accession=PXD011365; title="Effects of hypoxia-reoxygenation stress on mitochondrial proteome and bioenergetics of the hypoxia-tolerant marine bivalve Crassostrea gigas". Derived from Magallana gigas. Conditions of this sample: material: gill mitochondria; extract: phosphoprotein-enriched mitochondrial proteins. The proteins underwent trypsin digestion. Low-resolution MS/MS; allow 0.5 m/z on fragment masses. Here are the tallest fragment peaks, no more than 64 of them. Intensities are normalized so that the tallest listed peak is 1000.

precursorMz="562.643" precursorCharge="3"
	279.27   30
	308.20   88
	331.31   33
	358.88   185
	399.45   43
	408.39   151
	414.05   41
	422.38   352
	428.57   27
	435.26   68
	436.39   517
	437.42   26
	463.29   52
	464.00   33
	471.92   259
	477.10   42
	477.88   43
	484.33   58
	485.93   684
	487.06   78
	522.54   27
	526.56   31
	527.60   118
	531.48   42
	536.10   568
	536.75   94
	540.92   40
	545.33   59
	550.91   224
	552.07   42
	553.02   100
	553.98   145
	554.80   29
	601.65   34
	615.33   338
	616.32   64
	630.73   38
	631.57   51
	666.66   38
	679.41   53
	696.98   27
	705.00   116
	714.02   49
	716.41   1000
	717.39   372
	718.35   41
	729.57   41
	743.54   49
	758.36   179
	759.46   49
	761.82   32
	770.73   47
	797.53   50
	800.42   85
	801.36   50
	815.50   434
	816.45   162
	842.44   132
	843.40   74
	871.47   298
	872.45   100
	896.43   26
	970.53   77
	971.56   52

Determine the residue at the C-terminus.
K = lysine.

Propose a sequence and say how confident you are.
KILEC(cam)NLVTPEELK
Confidence in the match: high, 99%

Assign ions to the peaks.
615.33,y5
308.20,y5++
716.41,y6
358.88,y6++
815.50,y7
408.39,y7++
484.33,b4
758.36,b6
871.47,b7
436.39,b7++
970.53,b8
485.93,b8++
536.10,b9++
705.00,b12-H2O++
717.39,y6 iso1
759.46,b6 iso1
816.45,y7 iso1
872.45,b7 iso1
971.56,b8 iso1

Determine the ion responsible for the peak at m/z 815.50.
For m/z 815.50, the assignment is y7: the last 7 residues (VTPEELK), charge 1+.

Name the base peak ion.
That peak, m/z 716.41, is y6: the last 6 residues (TPEELK), charge 1+.

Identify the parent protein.
pyruvate dehydrogenase (acetyl-transferring) (CGI_10004181, K1QI11), residues 380 to 393 (shared; other genes: 4).

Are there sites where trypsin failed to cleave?
Yes: after K1 (1 in all).